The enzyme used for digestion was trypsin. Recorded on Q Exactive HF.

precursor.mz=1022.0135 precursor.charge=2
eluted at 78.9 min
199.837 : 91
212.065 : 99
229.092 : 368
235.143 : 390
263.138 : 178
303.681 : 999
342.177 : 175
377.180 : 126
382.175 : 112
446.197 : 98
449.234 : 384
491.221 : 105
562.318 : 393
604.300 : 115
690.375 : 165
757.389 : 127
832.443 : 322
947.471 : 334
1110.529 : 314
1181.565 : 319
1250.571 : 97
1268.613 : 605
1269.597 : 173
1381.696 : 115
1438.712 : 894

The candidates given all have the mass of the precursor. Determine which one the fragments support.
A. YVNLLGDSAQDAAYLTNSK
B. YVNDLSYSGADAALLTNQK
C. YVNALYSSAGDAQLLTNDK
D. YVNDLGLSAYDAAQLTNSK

D, which is YVNDLGLSAYDAAQLTNSK. Matched ions (b and y): 7 for A, 3 for B, 2 for C and 12 for D.

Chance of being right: 0.90
Identified fragments: a2 (235.143), b2 (263.138), b3 (377.180), y4 (449.234), y5 (562.318), y6 (690.375), b7-18 (757.389), y8 (832.443), y9 (947.471), y10 (1110.529), y11 (1181.565), y12 (1268.613), y13 (1381.696), y14 (1438.712)